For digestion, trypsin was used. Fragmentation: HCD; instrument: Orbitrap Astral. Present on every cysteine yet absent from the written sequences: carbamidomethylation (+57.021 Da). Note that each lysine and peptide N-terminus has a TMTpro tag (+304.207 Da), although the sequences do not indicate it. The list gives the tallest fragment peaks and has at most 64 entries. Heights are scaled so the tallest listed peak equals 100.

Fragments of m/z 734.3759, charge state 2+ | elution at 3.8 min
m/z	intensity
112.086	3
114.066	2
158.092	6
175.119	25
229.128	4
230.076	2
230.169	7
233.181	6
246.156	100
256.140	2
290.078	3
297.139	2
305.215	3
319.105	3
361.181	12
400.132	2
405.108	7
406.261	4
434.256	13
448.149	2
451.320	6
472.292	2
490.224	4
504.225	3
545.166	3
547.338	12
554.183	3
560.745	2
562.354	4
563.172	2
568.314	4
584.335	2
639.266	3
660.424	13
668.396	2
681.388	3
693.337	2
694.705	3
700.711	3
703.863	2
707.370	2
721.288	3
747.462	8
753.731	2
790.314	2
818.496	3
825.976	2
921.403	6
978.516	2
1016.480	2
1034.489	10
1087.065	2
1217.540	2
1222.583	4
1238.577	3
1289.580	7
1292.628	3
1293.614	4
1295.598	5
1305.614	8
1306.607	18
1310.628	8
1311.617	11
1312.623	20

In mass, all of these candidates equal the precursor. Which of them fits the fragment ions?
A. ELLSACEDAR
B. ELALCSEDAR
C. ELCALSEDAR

Option: A; peptide: ELLSACEDAR. How many b and y ions match? 15 for A, 11 for B and 12 for C.

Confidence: secure, 99%
Peak labels: 175.119 is y1 +R | 246.156 is y2 +A | 361.181 is y3 +D | 490.224 is y4 +E | 721.288 is y6 +AC | 921.403 is y8 +LS | 1034.489 is y9 +L | 434.256 is b1 +E | 547.338 is b2 +L | 660.424 is b3 +L | 747.462 is b4 +S | 818.496 is b5 +A | 978.516 is b6 +C | 1222.583 is b8 +ED | 1293.614 is b9 +A | 158.092 is y1-NH3 | 229.128 is y2-NH3 | 790.314 is y7-H2O | 1016.480 is y9-H2O | 406.261 is a1 | 290.078 is internal CE | 319.105 is internal SAC | 405.108 is internal CED | 448.149 is internal SACE | 112.086 is immonium R-NH3 | 305.215 is tag ion